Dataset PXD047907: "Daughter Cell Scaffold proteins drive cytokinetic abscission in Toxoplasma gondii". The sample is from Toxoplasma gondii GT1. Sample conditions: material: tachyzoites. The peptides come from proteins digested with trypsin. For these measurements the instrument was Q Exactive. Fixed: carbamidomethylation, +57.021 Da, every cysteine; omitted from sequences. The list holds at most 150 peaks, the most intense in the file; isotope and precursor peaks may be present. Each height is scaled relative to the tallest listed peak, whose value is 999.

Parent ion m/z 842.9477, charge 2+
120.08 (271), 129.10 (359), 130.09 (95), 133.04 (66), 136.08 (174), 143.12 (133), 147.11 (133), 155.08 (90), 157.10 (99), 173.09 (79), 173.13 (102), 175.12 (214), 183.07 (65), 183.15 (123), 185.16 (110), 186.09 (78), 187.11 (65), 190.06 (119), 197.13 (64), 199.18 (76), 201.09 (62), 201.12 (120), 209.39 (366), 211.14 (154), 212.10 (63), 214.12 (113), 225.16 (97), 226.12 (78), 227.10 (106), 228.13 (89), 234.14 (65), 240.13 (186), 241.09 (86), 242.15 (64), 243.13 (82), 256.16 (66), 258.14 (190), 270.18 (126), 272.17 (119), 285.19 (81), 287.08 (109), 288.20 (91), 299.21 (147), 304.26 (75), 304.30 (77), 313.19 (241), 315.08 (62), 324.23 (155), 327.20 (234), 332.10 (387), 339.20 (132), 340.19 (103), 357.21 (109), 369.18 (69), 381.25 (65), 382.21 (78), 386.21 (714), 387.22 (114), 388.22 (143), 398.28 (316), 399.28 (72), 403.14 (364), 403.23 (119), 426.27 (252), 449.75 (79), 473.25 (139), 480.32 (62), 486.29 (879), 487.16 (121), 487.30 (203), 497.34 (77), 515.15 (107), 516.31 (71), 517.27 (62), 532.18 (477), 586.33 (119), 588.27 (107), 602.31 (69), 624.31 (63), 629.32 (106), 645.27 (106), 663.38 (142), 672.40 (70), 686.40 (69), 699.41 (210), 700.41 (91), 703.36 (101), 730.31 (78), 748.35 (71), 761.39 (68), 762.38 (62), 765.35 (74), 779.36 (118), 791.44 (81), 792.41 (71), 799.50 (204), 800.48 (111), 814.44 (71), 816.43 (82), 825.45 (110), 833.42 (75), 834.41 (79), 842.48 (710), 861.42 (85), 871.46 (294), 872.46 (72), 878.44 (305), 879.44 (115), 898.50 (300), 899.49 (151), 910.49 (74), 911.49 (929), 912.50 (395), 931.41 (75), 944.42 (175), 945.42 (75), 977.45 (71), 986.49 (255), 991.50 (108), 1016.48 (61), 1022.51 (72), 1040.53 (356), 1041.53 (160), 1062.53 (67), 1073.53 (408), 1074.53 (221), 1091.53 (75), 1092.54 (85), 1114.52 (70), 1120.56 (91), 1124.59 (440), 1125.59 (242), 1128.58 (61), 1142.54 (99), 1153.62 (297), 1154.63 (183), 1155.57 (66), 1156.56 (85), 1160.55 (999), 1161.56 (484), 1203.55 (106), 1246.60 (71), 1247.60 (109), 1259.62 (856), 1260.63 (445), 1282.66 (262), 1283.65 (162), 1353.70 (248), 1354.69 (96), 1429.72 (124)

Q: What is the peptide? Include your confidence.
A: VGVGIVSSDGDILSNPR (prob. 99%)

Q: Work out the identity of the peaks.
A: 175.12 = y1 | 272.17 = y2 | 386.21 = y3 | 473.25 = y4 | 586.33 = y5 | 1073.53 = y10 | 1160.55 = y11 | 1259.62 = y12 | 1429.72 = y14 | 157.10 = b2 | 256.16 = b3 | 313.19 = b4 | 426.27 = b5 | 699.41 = b8 | 814.44 = b9 | 871.46 = b10 | 986.49 = b11 | 369.18 = y3-NH3 | 1142.54 = y11-H2O | 129.10 = a2 | 285.19 = a4 | 398.28 = a5 | 214.12 = internal GVG | 270.18 = internal VGI | 327.20 = internal GVGI | 357.21 = internal GIVS | 387.22 = y3 iso1 | 399.28 = a5 iso1 | 700.41 = b8 iso1 | 872.46 = b10 iso1 | 1074.53 = y10 iso1 | 1161.56 = y11 iso1 | 1260.63 = y12 iso1

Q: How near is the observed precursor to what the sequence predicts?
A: Referenced to the computed m/z of 842.9469, the error is +1.0 ppm.